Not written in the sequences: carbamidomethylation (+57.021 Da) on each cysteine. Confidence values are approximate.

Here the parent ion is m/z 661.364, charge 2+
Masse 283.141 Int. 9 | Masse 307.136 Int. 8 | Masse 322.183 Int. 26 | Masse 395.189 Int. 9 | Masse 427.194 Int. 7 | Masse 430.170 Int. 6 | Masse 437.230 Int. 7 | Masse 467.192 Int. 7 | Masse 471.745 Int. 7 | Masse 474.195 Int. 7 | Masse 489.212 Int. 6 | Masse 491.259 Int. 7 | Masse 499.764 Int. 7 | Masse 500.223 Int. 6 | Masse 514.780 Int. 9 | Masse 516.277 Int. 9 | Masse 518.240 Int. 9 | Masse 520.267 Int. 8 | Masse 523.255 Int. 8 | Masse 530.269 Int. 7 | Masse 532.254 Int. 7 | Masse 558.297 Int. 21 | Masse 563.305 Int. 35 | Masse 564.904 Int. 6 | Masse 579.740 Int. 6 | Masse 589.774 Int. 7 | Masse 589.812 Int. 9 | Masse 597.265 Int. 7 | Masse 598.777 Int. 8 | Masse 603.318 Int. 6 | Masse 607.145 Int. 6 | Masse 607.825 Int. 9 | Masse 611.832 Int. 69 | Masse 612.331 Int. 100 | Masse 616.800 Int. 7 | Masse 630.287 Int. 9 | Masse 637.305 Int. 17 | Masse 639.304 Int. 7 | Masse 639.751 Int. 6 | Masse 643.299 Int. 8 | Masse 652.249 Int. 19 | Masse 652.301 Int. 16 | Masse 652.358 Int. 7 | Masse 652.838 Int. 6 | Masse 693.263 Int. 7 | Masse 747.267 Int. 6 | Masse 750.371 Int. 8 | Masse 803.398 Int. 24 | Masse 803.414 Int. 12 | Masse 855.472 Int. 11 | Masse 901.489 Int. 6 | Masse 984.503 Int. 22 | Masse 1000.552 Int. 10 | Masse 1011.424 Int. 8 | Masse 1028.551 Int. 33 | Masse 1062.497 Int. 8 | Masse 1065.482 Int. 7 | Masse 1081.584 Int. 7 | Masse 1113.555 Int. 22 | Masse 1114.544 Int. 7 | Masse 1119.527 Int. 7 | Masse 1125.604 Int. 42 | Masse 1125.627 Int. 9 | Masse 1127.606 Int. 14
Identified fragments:
322.183 → y2
803.398 → y7
1028.551 → y9
514.780 → y9 2+
1125.604 → y10
563.305 → y10 2+
611.832 → y11 2+
1000.552 → b10
603.318 → y11-NH3 2+
652.358 → precursor-H2O 2+
612.331 → y11 2+ isotope
Sequence: VPPPKPATPDFR [90%]
Mods: none; Calculated monoisotopic mass: 1320.7190 Da; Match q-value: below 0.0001; Taxon: Homo sapiens; Order taken from the database: P4-K5, P6-D10, F11-R12

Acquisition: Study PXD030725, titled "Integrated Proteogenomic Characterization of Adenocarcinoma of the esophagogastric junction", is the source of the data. The sample derives from Homo sapiens. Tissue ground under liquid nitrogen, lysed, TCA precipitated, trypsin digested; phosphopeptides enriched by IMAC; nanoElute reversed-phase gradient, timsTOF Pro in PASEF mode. Recorded for this sample: material: esophagogastric junction tissue. Protein cleavage by trypsin.